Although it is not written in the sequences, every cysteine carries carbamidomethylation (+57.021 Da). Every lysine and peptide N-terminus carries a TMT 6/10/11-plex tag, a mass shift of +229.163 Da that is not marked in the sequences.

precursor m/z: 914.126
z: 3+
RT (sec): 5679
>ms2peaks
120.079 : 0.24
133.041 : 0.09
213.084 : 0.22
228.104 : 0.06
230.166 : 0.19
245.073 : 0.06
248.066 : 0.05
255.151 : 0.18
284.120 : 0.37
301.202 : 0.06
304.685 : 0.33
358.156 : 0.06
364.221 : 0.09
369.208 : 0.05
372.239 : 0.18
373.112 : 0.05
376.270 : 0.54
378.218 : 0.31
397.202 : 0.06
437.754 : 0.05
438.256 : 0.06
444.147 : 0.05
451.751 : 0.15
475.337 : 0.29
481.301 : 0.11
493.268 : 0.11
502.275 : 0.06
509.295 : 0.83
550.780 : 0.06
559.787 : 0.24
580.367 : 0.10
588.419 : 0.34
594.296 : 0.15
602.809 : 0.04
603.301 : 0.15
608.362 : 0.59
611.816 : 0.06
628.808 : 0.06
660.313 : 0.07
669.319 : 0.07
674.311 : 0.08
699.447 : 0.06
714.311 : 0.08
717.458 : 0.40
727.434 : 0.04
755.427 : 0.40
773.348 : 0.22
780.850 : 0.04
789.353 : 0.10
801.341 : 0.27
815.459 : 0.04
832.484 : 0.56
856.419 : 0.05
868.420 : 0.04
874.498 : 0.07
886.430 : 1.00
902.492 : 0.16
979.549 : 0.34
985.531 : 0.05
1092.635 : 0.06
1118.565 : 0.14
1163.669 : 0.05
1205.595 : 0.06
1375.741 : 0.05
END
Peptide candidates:
#1 AAHVFFTDSCPDALFN[Deamidated]ELVK (0.99)
Modifications: deamidation on N16; Calculated monoisotopic mass: 2739.3984 Da; Explained intensity: 79%; Bond coverage: 18 of 19; Source protein: Syntaxin-binding protein 1 (Stxbp1, O08599); Precursor neutral mass: 2739.356 Da; Order not shown by the fragments: P11-D12
Assigned peaks: 376.270 y1; 475.337 y2; 588.419 y3; 717.458 y4; 832.484 y5; 979.549 y6; 1092.635 y7; 1163.669 y8; 1375.741 y10; 301.202 b1; 372.239 b2; 509.295 b3; 255.151 b3²⁺; 608.362 b4; 304.685 b4²⁺; 755.427 b5; 378.218 b5²⁺; 902.492 b6; 451.751 b6²⁺; 502.275 b7²⁺; 1118.565 b8; 559.787 b8²⁺; 1205.595 b9; 603.301 b9²⁺; 789.353 b12²⁺; 699.447 y4-H2O; 815.459 y5-NH3; 985.531 b7-H2O; 493.268 b7-H2O²⁺; 550.780 b8-H2O²⁺; 594.296 b9-H2O²⁺; 674.311 b10-H2O²⁺; 481.301 a3; 580.367 a4; 727.434 a5; 874.498 a6; 213.084 internal-PD; 245.073 internal-N[Deamidated]E; 248.066 internal-SC; 284.120 internal-PDA; 358.156 internal-N[Deamidated]EL; 373.112 internal-CPD; 397.202 internal-PDAL; 444.147 internal-CPDA; 120.079 imm(F); 133.041 imm(C(cam)); 230.166 cleaved tag

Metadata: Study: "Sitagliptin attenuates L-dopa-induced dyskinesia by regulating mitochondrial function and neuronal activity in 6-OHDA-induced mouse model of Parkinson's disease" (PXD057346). Organism: Mus musculus. Sample details: run type: fraction series; material: striatum; mixed conditions: vehicle + L-dopa and sitagliptin + L-dopa; fraction: fraction 01. The peptides result from digestion with trypsin. Instrument: Orbitrap Exploris 240 (fragmentation by HCD).